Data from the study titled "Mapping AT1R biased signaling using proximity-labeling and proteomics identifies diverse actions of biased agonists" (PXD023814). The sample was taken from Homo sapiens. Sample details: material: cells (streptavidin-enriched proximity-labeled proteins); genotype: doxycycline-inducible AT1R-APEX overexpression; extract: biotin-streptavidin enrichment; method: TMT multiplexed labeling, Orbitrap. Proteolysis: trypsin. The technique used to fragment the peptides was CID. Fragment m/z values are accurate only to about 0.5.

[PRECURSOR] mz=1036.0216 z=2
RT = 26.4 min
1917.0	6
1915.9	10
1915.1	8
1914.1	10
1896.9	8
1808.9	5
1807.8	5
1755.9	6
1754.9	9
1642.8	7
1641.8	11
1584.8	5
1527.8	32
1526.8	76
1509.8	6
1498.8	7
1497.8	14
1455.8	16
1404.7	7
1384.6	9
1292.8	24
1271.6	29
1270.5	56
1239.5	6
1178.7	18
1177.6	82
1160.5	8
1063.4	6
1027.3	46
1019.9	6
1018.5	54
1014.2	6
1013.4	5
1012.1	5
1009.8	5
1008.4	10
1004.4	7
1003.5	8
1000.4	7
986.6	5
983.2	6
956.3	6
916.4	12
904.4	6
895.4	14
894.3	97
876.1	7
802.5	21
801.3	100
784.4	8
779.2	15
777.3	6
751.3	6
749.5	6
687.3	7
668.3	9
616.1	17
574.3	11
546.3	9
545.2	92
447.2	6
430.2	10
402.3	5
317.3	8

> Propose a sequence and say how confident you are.
(+229.16)-SIDAYDNFDNISLAQR
Posterior probability: 0.99

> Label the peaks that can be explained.
317.3 = b1 | 402.3 = a2 | 430.2 = b2 | 545.2 = b3 | 546.3 = b3 isotope | 574.3 = y5 | 616.1 = b4 | 687.3 = y6 | 751.3 = a5 | 779.2 = b5 | 784.4 = y7-NH3 | 801.3 = y7 | 802.5 = y7 isotope | 894.3 = b6 | 895.4 = b6 isotope | 916.4 = y8 | 1008.4 = b7 | 1027.3 = parent-H2O^2+ | 1063.4 = y9 | 1160.5 = y10-NH3 | 1177.6 = y10 | 1178.7 = y10 isotope | 1270.5 = b9 | 1271.6 = b9 isotope | 1292.8 = y11 | 1384.6 = b10 | 1455.8 = y12 | 1497.8 = b11 | 1498.8 = b11 isotope | 1526.8 = y13 | 1527.8 = y13 isotope | 1584.8 = b12 | 1641.8 = y14 | 1642.8 = y14 isotope | 1754.9 = y15 | 1755.9 = y15 isotope | 1896.9 = b15

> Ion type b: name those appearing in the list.
b1, b2, b3, b4, b5, b6, b7, b9, b10, b11, b12 and b15.

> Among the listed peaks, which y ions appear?
y5, y6, y7, y8, y9, y10, y11, y12, y13, y14 and y15.